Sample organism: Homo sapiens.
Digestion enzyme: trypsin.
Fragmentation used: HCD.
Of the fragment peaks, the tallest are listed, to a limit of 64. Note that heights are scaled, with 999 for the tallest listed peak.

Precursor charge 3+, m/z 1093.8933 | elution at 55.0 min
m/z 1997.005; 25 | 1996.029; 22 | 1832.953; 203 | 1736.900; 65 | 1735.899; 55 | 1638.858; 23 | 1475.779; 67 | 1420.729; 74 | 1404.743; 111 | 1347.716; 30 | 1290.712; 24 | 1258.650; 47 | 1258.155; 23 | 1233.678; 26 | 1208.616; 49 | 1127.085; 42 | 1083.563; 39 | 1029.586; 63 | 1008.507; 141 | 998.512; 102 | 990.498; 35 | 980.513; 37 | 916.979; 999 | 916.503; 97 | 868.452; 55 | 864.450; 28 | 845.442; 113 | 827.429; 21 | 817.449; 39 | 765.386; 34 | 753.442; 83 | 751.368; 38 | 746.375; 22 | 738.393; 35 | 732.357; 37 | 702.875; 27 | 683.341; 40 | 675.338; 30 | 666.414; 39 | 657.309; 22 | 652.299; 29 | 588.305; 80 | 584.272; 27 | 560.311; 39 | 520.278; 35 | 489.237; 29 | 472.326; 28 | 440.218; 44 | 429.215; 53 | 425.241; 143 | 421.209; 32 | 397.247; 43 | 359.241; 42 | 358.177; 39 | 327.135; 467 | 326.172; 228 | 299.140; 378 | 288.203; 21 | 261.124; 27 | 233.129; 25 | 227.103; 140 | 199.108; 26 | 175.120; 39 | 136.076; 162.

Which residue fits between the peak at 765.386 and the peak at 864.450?
That is a gap of 99.064, so it matches valine (V) (residue mass 99.068).

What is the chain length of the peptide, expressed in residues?
Its length is 30 residues.

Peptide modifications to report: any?
No, there is none to report.

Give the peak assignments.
[(175.12, "y(1)"), (288.20, "y(2)"), (359.24, "y(3)"), (472.33, "y(4)"), (753.44, "y(7)"), (916.50, "y(8)"), (1029.59, "y(9)"), (1233.68, "y(11)"), (1347.72, "y(13)"), (1404.74, "y(14)"), (702.88, "y(14)^2"), (1475.78, "y(15)"), (738.39, "y(15)^2"), (1638.86, "y(16)"), (1735.90, "y(17)"), (868.45, "y(17)^2"), (1832.95, "y(18)"), (916.98, "y(18)^2"), (1996.03, "y(19)"), (998.51, "y(19)^2"), (1083.56, "y(21)^2"), (1127.09, "y(22)^2"), (1208.62, "y(23)^2"), (1258.16, "y(24)^2"), (1420.73, "y(27)^2"), (327.14, "b(2)"), (440.22, "b(3)"), (765.39, "b(6)"), (864.45, "b(7)"), (299.14, "a(2)"), (199.11, "PE-28 internal"), (227.10, "PE internal"), (233.13, "YP-28 internal"), (261.12, "YP internal"), (326.17, "PEV internal"), (358.18, "YPP internal"), (421.21, "YSGL internal"), (425.24, "PEVV internal"), (429.22, "PPYA internal"), (588.31, "PEVVY internal"), (675.34, "PEVVYS internal"), (136.08, "Y immonium"), (1258.65, "y(24)^2 M+1"), (1736.90, "y(17) M+1")]

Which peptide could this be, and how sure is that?
YYIPEVVYSGLYPPYAGGGGFLYSGHLALR (confidence 99%)

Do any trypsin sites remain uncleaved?
Missed sites: 0.